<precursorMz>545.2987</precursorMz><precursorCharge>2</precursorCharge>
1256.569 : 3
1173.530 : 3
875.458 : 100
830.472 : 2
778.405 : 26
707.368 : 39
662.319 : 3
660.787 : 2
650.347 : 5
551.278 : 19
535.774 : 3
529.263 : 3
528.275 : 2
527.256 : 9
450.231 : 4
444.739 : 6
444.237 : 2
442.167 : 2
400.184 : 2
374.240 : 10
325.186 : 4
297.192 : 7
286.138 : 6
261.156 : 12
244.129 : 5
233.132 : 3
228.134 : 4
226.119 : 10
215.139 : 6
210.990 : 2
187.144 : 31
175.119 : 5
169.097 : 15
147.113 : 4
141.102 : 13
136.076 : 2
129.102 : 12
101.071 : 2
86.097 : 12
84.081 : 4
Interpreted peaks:
y1 175.12
y4 450.23
y5 551.28
y6 650.35
y7 707.37
y8 778.41
y9 875.46
b2 215.14
a2 187.14
int PA-CO 141.10
int PA 169.10
int PAG 226.12
int AGV 228.13
int PAGV 325.19
immonium L/I 86.10
Peptide candidates:
1. TLPAGVTSTSR - confident
PTMs: none
Monoisotopic mass: 1088.5826 Da
Intensity explained: 72%
Bond coverage: 7 of 10
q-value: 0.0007
From protein: Putative Surface associated S-layer protein (NCAV_0187, A0A2K5AP30)
Species: Candidatus Nitrosocaldus
Measured neutral mass: 1088.583 Da
Stretches of unproven order: T1-L2, S8-S10

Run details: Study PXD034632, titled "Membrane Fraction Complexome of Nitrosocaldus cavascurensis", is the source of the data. The material is from Candidatus Nitrosocaldus cavascurensis. The peptides result from digestion with trypsin. Acquisition was done on Q Exactive HF. Fragment peaks have been charge-reduced to 1+ wherever their charge could be determined.